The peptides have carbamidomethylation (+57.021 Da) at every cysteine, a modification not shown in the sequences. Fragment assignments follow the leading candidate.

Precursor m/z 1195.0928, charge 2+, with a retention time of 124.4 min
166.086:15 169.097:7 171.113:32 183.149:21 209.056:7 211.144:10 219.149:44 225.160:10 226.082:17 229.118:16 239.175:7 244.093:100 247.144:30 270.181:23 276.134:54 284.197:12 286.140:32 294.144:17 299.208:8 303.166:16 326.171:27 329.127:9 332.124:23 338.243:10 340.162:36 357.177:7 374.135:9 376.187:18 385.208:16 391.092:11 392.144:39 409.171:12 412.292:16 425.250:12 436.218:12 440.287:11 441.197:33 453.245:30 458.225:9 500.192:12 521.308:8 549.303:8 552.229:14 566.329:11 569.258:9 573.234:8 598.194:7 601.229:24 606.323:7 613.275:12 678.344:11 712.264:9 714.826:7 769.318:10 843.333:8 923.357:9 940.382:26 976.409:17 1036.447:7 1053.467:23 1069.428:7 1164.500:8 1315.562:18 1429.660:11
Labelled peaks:
  166.086 y1+
  294.144 y2+
  409.171 y3+
  678.344 y6+
  247.144 b2+
  376.187 b3+
  976.409 b8+
  1315.562 b12+
  276.134 y2-H2O+
  392.144 y3-NH3+
  219.149 a2+
Matches:
#1 FVEPIDDCPAGNIIGLVGIDQF (prob. 90%)
Mass error: +1.6 ppm; Share of listed intensity explained: 25%; Bond coverage: 8 of 21; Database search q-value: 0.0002; Protein match: Elongation factor 2 (EFT1, P32324); Taxon: Saccharomyces cerevisiae; Cleavage: one end was not made by the enzyme; Order not fixed by the main ion series: F1-V2, P4-C8, P9-N12, I13-L16, V17-I19

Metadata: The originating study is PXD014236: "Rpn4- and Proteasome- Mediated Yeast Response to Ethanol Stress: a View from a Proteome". Organism of origin: Saccharomyces cerevisiae. The sample: medium: YPD. Protease: trypsin. The instrument was Q Exactive HF.